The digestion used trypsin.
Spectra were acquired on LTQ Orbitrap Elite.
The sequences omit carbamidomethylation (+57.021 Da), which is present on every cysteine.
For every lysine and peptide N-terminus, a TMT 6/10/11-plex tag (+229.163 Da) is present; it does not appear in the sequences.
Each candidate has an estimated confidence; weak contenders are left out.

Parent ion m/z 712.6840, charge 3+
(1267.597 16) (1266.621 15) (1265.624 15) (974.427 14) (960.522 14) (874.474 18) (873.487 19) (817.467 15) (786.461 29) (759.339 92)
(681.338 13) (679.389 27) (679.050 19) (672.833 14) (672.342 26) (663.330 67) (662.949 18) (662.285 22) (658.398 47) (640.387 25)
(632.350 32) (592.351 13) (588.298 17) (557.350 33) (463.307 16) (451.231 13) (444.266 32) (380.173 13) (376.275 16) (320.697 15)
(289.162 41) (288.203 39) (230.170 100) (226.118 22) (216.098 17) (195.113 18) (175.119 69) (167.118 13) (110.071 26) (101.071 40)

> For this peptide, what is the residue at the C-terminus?
R = arginine.

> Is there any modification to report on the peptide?
The answer is no.

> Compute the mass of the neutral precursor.
First m/z − 1.00728, then × 3: 2135.030 Da.

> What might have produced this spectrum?
VDLTQSSTTNTPSGNDNR [very high, 99%]

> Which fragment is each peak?
y1 at 175.119 | y2 at 289.162 | y6 at 662.285 | y7 at 759.339 | y7^2+ at 380.173 | y9 at 974.427 | b2 at 444.266 | b3 at 557.350 | b4 at 658.398 | b5 at 786.461 | b6 at 873.487 | b7 at 960.522 | b4-H2O at 640.387 | int(QS) at 216.098 | imm Q at 101.071 | cleaved tag at 230.170

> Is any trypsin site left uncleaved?
Zero missed sites.

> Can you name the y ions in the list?
y1, y2, y6, y7 and y9.